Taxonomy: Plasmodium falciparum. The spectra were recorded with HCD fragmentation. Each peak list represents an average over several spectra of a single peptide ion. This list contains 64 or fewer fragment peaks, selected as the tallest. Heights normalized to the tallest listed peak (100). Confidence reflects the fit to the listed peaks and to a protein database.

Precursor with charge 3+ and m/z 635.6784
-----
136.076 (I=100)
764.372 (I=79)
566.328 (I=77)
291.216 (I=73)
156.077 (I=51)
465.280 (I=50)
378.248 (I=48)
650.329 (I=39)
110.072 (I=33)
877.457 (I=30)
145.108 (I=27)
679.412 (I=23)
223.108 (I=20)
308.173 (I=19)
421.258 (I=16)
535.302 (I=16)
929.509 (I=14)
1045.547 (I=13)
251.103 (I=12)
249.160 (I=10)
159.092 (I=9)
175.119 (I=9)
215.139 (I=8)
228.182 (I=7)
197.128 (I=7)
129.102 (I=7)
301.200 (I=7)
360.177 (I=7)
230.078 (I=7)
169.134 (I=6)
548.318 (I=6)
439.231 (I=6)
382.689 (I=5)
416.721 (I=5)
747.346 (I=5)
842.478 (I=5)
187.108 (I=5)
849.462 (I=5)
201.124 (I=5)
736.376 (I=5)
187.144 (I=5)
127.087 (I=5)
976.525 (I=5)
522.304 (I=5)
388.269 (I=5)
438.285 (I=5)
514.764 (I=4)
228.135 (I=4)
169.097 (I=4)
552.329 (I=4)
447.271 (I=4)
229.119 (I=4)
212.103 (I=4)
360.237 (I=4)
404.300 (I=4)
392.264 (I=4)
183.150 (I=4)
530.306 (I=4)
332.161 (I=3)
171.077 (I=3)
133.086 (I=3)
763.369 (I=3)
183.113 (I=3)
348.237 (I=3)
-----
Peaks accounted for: 136.08 = immonium Y; 145.11 = cleaved tag; 169.10 = internal VS-H2O; 187.11 = internal VS; 187.14 = internal IT-CO; 197.13 = internal IT-H2O; 215.14 = internal IT; 223.11 = internal SY-CO; 228.14 = internal IN; 230.08 = internal ND; 251.10 = internal SY; 291.22 = y1; 308.17 = b1; 360.24 = y2-H2O; 378.25 = y2; 421.26 = b2; 447.27 = y3-H2O; 465.28 = y3; 535.30 = b3; 548.32 = y4-H2O; 566.33 = y4; 650.33 = b4; 679.41 = y5; 736.38 = a5; 747.35 = b5-NH3; 764.37 = b5; 842.48 = y6; 849.46 = a6; 877.46 = b6; 929.51 = y7; 976.53 = b7; 1045.55 = b8-H2O
Putative peptide: [iTRAQ4plex]-YINDNIVSYITSSK[iTRAQ4plex]
Est. probability: 0.99
Mods: an iTRAQ 4-plex tag on the N-terminus and an iTRAQ 4-plex tag on K14
Elemental formula: C80[13C]6H137N19[15N]2O27
Share of listed intensity explained: 76%